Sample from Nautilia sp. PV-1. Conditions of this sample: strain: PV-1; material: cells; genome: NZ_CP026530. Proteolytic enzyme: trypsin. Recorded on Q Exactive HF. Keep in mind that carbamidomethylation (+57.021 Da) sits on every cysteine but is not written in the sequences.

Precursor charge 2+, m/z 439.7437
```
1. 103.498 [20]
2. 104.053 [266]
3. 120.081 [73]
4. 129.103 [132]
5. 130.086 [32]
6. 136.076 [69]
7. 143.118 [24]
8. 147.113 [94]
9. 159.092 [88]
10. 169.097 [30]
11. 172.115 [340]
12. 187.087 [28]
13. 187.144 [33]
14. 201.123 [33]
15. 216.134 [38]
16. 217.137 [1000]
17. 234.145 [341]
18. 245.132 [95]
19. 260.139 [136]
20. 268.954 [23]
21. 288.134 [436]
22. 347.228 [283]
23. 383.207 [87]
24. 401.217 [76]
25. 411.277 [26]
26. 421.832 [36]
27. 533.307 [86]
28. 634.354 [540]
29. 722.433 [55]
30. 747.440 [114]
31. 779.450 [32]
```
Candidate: MITWISK, 99%
PTMs: none | Chemical formula: C41H67N9O10S | Error: -0.4 ppm | Intensity explained: 83% | Protein match: NAD(P)H-quinone oxidoreductase chain 5 (NAD(P)Hdehydrogenase I, chain 5) (NAMH_1416, B9L620) | Neutral mass: 877.473 Da | Residues the ladder does not order: none
Annotation: 104.053 Imm-M, 129.103 y1-H2O, 130.086 y1-NH3, 147.113 y1, 159.092 Imm-W, 201.123 IS internal, 216.134 y2-H2O, 217.137 a2, 234.145 y2, 245.132 b2, 260.139 TW-CO internal, 288.134 TW internal, 347.228 y3, 383.207 ITW-H2O internal, 401.217 ITW internal, 533.307 y4, 634.354 y5, 747.440 y6